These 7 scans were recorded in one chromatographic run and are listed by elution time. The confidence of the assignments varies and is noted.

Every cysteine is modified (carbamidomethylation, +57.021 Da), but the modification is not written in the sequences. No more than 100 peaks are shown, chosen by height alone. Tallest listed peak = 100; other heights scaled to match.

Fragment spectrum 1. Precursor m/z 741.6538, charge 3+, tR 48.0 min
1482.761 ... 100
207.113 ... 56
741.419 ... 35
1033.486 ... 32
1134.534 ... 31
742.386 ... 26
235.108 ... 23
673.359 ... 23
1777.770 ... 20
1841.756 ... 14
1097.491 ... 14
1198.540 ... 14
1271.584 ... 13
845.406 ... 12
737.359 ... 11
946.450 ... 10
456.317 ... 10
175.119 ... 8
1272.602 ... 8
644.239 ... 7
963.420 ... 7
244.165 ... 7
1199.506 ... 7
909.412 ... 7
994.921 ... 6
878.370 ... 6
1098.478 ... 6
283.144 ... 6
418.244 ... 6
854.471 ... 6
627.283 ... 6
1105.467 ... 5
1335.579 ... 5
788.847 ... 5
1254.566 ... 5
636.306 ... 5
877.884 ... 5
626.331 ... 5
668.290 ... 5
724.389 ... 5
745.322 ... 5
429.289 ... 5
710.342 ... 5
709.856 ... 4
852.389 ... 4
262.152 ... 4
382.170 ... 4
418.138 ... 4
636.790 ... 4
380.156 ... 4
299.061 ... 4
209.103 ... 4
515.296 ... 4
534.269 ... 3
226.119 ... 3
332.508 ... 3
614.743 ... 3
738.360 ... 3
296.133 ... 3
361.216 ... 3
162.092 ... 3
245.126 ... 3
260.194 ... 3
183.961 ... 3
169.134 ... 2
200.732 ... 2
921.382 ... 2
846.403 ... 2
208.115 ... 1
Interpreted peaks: y1 +R 175.12 | y2 +S 262.15 | y3 +V 361.22 | y7 737.36 | y8 +D 852.39 | y9 +G 909.41 | y11 +ST 1097.49 | y12 +T 1198.54 | y13 +H 1335.58 | y13 2+ 668.29 | y17 2+ 877.88 | y18 +S 1841.76 | y18 2+ 921.38 | y19 2+ +F 994.92 | b2 +AY 235.11 | b3 +F 382.17 | y2-NH3 245.13 | y5-CH4SO 515.30 | y7-CH4SO 673.36 | y9-CH4SO 845.41 | y11-CH4SO 1033.49 | y12-CH4SO 1134.53 | y13-CH4SO 2+ 636.31 | y16-H2O 2+ 788.85 | y18-CH4SO 1777.77 | a2 207.11 | int. SAH 296.13 | a2 iso1 208.12 | y7 iso1 738.36 | y9-CH4SO iso1 846.40
Ranked matches:
  AYFSCTSAHTSTGDGTAM[Oxidation]VSR (confidence 99%)
Elemental formula: C90H139N27O35S2
Error: +1.2 ppm

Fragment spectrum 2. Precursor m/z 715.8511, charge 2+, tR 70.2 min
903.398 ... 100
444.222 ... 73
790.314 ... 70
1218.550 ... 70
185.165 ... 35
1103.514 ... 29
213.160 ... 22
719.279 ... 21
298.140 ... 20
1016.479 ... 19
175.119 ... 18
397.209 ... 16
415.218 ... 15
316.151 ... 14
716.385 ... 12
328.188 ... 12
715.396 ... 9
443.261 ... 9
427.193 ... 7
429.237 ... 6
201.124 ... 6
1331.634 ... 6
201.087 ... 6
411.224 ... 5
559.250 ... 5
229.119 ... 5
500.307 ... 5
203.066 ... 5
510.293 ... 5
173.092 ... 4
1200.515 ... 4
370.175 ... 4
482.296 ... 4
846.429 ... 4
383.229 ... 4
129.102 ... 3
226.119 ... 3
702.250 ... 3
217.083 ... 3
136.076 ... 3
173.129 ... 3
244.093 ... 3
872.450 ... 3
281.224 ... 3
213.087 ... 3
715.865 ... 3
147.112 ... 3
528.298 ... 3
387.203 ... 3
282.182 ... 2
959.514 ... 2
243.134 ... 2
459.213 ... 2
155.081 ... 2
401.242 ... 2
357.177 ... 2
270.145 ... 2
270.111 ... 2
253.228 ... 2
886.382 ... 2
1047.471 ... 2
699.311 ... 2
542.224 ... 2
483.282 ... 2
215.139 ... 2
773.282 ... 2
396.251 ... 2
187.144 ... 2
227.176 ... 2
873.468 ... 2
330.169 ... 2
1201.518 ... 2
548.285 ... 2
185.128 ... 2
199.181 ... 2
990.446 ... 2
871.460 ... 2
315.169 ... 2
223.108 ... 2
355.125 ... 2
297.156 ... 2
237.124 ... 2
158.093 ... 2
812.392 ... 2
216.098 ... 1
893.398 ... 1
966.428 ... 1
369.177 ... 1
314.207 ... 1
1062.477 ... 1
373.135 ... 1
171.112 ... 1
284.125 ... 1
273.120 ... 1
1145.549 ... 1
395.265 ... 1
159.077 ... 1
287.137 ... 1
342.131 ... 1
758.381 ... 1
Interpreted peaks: y1 +R 175.12 | y3 +PD 387.20 | y4 +G 444.22 | y5 +D 559.25 | y6 +C 719.28 | y7 +A 790.31 | y8 +I 903.40 | y9 +I 1016.48 | y10 +S 1103.51 | y11 +D 1218.55 | y12 +L 1331.63 | b2 +VL 213.16 | b3 +D 328.19 | b4 +S 415.22 | b5 +I 528.30 | b8 +IAC 872.45 | y1-NH3 158.09 | y2-NH3 273.12 | y3-NH3 370.18 | y4-NH3 427.19 | y5-NH3 542.22 | y6-NH3 702.25 | y7-NH3 773.28 | y8-NH3 886.38 | y11-H2O 1200.52 | b4-H2O 397.21 | b5-H2O 510.29 | a2 185.17 | a5 500.31 | int. GP 155.08 | int. SI-CO 173.13 | int. IA 185.13 | int. II-CO 199.18 | int. SI 201.12 | int. DS 203.07 | int. PD 213.09 | int. II 227.18 | int. LD 229.12 | int. DGP 270.11 | int. LDS-H2O 298.14 | int. SII 314.21 | int. LDS 316.15 | int. LDSI 429.24 | y11-H2O iso1 1201.52
Ranked matches:
  VLDSIIACDGPDR (confidence 99%)
Elemental formula: C59H99N17O22S
Error: +0.4 ppm

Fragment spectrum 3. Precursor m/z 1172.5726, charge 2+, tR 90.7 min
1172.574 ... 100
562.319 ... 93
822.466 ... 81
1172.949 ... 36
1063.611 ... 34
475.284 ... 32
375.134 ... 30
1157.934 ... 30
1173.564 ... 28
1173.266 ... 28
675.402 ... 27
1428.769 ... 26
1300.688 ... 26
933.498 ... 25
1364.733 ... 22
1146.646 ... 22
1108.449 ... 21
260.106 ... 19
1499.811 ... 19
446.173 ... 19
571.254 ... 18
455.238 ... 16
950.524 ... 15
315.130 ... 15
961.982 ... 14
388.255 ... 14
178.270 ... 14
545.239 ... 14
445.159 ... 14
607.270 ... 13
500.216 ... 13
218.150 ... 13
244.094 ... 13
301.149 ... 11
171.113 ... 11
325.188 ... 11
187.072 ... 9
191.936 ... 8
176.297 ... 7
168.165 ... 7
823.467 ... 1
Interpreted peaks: y2 +AK 218.15 | y4 +GL 388.26 | y5 +S 475.28 | y6 +S 562.32 | y7 +I 675.40 | y8 +F 822.47 | y9 +Q 950.52 | y10 +L 1063.61 | b2 +VA 171.11 | b5 +MQD 545.24 | y9-NH3 933.50 | y11-CH4SO 1146.65 | prec 2+ 1172.57 | int. DA 187.07 | int. QD 244.09 | int. MQ 260.11 | int. TAQ 301.15 | int. QDA 315.13 | int. MQD 375.13 | y8 iso1 823.47
Ranked matches:
  VAMQDATAQM[Oxidation]AM[Oxidation]LQFISSGLAK (confidence 70%)
  VAM[Oxidation]QDATAQM[Oxidation]AMLQFISSGLAK (confidence 15%)

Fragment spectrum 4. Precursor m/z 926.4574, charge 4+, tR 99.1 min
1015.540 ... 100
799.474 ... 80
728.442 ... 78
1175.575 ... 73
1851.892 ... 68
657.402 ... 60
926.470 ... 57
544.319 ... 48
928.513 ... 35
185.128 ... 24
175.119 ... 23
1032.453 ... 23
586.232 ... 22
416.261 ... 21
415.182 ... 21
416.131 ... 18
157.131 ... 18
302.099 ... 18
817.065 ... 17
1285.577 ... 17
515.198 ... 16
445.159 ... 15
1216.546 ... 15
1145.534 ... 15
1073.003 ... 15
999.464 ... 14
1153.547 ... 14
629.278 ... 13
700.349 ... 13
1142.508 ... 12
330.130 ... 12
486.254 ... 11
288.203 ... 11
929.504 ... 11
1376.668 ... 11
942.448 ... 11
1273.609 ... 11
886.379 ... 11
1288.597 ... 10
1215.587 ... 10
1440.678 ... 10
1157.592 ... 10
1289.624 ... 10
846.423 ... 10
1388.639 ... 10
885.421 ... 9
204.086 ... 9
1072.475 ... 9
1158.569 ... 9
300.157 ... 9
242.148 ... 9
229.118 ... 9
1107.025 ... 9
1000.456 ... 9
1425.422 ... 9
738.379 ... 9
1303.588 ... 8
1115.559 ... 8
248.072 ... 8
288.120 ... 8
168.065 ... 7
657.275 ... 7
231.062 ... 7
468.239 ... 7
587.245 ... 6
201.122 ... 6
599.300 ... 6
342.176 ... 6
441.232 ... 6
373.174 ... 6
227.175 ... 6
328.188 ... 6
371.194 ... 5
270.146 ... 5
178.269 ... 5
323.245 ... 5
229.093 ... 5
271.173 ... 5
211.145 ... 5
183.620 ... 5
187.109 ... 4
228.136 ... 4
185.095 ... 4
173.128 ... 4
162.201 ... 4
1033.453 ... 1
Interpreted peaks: y1 +R 175.12 | y2 +I 288.20 | y3 +Q 416.26 | y4 +Q 544.32 | y5 +L 657.40 | y6 +A 728.44 | y7 +A 799.47 | y8 +E 928.51 | y9 +S 1015.54 | y10 +C 1175.58 | y23 3+ 817.07 | b2 +LA 185.13 | b3 +D 300.16 | b4 +D 415.18 | b6 +VD 629.28 | b9 +LEQ 999.46 | y2-NH3 271.17 | y10-NH3 1158.57 | b18-NH3 2+ 942.45 | a2 157.13 | prec 2+ 1851.89 | int. SL-CO 173.13 | int. SL 201.12 | int. DL 229.12 | int. DD 231.06 | int. QI 242.15 | int. AES 288.12 | int. ADD 302.10 | int. VDL 328.19 | int. DDV 330.13 | int. LEQ 371.19 | int. DDVD 445.16
Ranked matches:
  LADDVDLEQIAAESHGHVGADLASLCSEAALQQIR (confidence 90%)
Elemental formula: C155H252N46O57S
Error: +1.3 ppm

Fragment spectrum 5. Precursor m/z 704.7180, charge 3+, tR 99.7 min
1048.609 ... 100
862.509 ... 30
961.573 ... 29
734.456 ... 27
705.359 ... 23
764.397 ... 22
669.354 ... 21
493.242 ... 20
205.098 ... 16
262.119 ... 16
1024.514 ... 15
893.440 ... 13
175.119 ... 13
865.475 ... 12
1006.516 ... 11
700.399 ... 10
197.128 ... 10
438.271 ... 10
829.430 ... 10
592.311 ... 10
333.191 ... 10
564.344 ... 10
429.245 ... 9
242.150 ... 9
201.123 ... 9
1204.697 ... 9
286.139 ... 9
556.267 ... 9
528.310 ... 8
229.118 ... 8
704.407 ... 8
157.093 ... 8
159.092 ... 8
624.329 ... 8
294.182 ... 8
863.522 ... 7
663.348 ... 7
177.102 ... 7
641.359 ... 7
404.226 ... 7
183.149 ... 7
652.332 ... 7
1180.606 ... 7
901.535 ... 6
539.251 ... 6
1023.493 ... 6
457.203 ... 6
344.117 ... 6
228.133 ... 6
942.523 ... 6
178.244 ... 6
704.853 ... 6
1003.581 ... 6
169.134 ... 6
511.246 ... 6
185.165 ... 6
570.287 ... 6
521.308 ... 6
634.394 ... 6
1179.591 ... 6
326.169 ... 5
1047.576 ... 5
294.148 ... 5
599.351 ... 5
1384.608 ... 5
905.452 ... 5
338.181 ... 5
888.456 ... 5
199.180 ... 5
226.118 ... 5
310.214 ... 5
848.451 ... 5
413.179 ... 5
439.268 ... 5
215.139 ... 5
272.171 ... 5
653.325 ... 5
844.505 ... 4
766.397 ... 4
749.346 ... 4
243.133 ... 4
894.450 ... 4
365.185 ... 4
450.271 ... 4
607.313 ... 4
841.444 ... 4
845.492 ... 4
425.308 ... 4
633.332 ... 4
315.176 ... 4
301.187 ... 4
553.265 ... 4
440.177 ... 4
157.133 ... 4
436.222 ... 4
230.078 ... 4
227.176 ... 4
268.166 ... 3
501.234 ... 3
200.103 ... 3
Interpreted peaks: y2 +M[Oxidation]K 294.15 | y3 +A 365.19 | y4 +A 436.22 | y5 +G 493.24 | y6 +V 592.31 | y7 +A 663.35 | y8 +T 764.40 | y9 +E 893.44 | y10 +L 1006.52 | y12 2+ +IQ 624.33 | b5 556.27 | b6 +I 669.35 | b7 +P 766.40 | b8 +V 865.48 | y3-CH4SO 301.19 | y5-CH4SO 429.25 | y6-CH4SO 528.31 | y7-CH4SO 599.35 | y8-CH4SO 700.40 | y10-CH4SO 942.52 | b5-NH3 539.25 | b6-NH3 652.33 | b8-NH3 848.45 | a2 185.17 | a6 641.36 | int. GAA 200.10 | int. AVG 228.13 | int. IPV 310.21 | int. DNN 344.12 | int. PVIQ 438.27 | int. LDNN 457.20 | y9 iso1 894.45
Ranked matches:
  VLDNNIPVIQLETAVGAAM[Oxidation]K (confidence 99%)
Elemental formula: C92H158N24O30S
Error: +1.2 ppm

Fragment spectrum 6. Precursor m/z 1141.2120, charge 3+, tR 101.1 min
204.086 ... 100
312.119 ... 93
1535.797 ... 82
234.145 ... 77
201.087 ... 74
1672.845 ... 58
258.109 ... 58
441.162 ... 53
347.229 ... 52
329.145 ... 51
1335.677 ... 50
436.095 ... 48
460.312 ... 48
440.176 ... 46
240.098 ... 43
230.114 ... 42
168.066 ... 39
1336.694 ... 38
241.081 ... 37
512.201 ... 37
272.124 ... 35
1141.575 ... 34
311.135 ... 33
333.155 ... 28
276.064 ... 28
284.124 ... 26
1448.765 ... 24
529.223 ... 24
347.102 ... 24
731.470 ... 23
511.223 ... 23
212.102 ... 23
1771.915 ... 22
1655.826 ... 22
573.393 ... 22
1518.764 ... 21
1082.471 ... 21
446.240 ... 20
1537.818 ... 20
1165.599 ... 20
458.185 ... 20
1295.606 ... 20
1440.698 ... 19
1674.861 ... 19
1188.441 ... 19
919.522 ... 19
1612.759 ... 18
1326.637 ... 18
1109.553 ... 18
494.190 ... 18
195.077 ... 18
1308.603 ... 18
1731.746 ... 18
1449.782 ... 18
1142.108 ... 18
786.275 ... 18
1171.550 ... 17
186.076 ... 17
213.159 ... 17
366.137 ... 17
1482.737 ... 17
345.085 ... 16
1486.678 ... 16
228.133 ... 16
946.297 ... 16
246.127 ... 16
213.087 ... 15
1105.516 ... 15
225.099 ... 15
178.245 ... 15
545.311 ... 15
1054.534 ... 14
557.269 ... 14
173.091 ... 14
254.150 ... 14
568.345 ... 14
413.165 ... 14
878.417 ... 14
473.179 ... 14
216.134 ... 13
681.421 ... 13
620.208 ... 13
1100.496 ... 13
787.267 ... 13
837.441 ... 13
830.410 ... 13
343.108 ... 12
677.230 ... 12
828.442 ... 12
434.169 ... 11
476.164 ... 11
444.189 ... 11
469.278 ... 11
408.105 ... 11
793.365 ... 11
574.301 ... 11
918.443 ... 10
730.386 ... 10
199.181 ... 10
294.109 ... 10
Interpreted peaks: y2 +SK 234.15 | y3 +I 347.23 | y4 +L 460.31 | y5 +L 573.39 | y7 +GT 731.47 | y9 +GM 919.52 | y15 1335.68 | y16 +L 1448.77 | y17 +S 1535.80 | y18 +H 1672.85 | y19 +V 1771.92 | y29 2+ 1482.74 | b2 +QE 258.11 | b3 +A 329.15 | b4 +E 458.19 | b5 +A 529.22 | y2-H2O 216.13 | y12-NH3 2+ 574.30 | y17-NH3 1518.76 | y18-NH3 1655.83 | b2-H2O 240.10 | b2-NH3 241.08 | b3-H2O 311.14 | b3-NH3 312.12 | b4-H2O 440.18 | b4-NH3 441.16 | b5-H2O 511.22 | b5-NH3 512.20 | b7-H2O 786.28 | b7-NH3 787.27 | b8-H2O 946.30 | b10-NH3 1188.44 | b15-H2O 1731.75 | a2 230.11 | int. EA-CO 173.09 | int. EA 201.09 | int. LV 213.16 | int. HS 225.10 | int. LGG 228.13 | int. AEA 272.12 | int. CD 276.06 | int. QGF 333.16 | int. ACD 347.10 | int. CDC 436.10 | int. LQGF 446.24
Ranked matches:
  QEAEACDCLQGFQLVHSLGGGTGSGMGTLLISK (confidence 90%)
Elemental formula: C143H233N41O50S3
Error: +0.9 ppm

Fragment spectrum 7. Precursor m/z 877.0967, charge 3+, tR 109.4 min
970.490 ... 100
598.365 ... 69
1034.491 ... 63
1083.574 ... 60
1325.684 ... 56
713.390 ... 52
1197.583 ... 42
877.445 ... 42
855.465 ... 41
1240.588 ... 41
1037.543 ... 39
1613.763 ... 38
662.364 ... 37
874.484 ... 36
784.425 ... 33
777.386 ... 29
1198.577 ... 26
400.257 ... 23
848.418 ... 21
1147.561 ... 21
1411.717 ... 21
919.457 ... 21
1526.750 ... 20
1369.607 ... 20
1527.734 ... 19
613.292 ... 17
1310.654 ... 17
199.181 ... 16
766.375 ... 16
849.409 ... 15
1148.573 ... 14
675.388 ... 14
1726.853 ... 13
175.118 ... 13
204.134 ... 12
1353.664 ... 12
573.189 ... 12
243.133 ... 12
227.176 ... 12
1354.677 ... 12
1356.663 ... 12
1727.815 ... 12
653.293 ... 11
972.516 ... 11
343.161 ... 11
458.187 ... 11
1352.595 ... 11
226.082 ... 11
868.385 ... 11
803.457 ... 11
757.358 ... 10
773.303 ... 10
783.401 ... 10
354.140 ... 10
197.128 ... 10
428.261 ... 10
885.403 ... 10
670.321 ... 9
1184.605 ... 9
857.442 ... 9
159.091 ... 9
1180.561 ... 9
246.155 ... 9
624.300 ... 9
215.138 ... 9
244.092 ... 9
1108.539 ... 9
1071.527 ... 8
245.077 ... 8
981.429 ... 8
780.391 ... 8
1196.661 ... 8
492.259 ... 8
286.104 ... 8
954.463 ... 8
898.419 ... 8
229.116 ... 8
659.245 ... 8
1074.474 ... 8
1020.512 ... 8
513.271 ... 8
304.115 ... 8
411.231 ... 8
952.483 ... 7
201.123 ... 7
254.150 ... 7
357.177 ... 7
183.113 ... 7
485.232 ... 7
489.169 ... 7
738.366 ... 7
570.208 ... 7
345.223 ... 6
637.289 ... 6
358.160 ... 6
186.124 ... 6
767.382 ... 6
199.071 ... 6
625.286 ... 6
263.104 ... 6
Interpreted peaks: y1 +R 175.12 | y2 +A 246.16 | y3 +V 345.22 | y4 +M[Oxidation] 492.26 | y6 +GI 662.36 | y7 +D 777.39 | y8 +A 848.42 | y9 +A 919.46 | y10 +D 1034.49 | y11 +I 1147.56 | b2 +IE 243.13 | b3 +N 357.18 | b4 +Q 485.23 | b5 +Q 613.29 | b6 +G 670.32 | b7 +I 783.40 | b8 +D 898.42 | b11 +NLD 1240.59 | b12 +E 1369.61 | y4-CH4SO 428.26 | y6-CH4SO 598.37 | y7-CH4SO 713.39 | y8-CH4SO 784.43 | y9-CH4SO 855.47 | y10-CH4SO 970.49 | y11-CH4SO 1083.57 | y12-CH4SO 1196.66 | y16-H2O 2+ 857.44 | b6-NH3 653.29 | b7-NH3 766.38 | b10-NH3 1108.54 | b12-NH3 1352.60 | a2 215.14 | int. IDN 343.16 | int. LDE 358.16 | int. DNLD 458.19 | b7-NH3 iso1 767.38 | y11 iso1 1148.57
Ranked matches:
  IENQQGIDNLDEIIDAADGIM[Oxidation]VAR (confidence 99%)
Elemental formula: C109H181N31O42S
Error: -0.7 ppm
Probable second peptide in the scan: QDFDGNLLLSDTLCYAQQFRPK (3+), giving b2 244.09 | y5 675.39 | y7 874.48 | y8 1037.54 | y9 1197.58 | y10 1310.65 | y11 1411.72 | y13 1613.76 | y14 1726.85

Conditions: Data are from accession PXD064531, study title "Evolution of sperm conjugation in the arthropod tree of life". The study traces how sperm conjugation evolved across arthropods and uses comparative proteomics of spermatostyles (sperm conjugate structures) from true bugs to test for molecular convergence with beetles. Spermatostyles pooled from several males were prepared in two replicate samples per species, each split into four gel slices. Sample conditions: organism: Cuerna striata; material: spermatostyles (pooled from several males); extract: SDS-PAGE gel slice, in-gel tryptic digest; fraction: gel slice 2. Digest: trypsin. Recorded on Orbitrap Fusion Lumos.